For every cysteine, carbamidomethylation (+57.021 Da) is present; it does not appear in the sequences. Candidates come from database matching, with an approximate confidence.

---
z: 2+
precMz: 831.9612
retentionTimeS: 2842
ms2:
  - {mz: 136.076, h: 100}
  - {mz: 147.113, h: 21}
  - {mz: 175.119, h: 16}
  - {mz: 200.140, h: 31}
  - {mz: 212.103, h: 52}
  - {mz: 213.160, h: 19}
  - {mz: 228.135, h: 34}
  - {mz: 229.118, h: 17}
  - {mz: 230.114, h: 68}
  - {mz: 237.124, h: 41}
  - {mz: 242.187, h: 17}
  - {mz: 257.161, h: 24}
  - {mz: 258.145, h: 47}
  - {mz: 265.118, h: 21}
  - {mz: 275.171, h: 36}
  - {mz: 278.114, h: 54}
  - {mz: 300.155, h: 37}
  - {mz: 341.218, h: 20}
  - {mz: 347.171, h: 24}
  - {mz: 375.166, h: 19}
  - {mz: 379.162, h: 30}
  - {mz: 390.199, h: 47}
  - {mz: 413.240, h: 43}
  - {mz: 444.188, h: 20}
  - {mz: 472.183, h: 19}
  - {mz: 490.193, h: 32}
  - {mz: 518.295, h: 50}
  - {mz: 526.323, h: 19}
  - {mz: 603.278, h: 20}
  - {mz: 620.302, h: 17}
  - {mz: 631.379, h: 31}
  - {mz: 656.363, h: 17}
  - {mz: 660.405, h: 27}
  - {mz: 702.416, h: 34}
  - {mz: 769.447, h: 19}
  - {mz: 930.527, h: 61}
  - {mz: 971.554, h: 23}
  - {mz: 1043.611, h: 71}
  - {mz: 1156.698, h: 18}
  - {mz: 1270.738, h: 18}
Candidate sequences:
- GATYNIIVEALKDQK: 0.99
Modified residues: none; Chemical formula: C74H123N19O24; Monoisotopic mass: 1661.8988 Da; Mass error: +5.4 ppm; Explained intensity: 86%; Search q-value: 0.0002; Protein match: Fibronectin (FN1, Q28377); Protein's organism: Equus caballus; Neutral mass: 1661.908 Da; Residues the ladder does not order: G1-T3, V8-E9
Matched peaks:
| m/z | ion |
|---|---|
| 147.113 | y1 |
| 275.171 | y2 |
| 390.199 | y3 |
| 518.295 | y4 |
| 631.379 | y5 |
| 702.416 | y6 |
| 930.527 | y8 |
| 1043.611 | y9 |
| 1156.698 | y10 |
| 1270.738 | y11 |
| 230.114 | b3 |
| 620.302 | b6 |
| 257.161 | y2-H2O |
| 258.145 | y2-NH3 |
| 212.103 | b3-H2O |
| 375.166 | b4-H2O |
| 490.193 | b5-NH3 |
| 603.278 | b6-NH3 |
| 200.140 | int NI-CO |
| 213.160 | int IV |
| 228.135 | int NI |
| 229.118 | int VE |
| 237.124 | int TY-CO |
| 242.187 | int LK |
| 265.118 | int TY |
| 278.114 | int YN |
| 300.155 | int VEA |
| 341.218 | int NII |
| 379.162 | int TYN |
| 413.240 | int IVEA |
| 136.076 | immonium Y |

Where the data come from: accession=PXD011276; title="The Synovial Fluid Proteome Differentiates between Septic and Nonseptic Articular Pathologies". The sample comes from Equus caballus. Protease used: trypsin. Spectra from Q Exactive.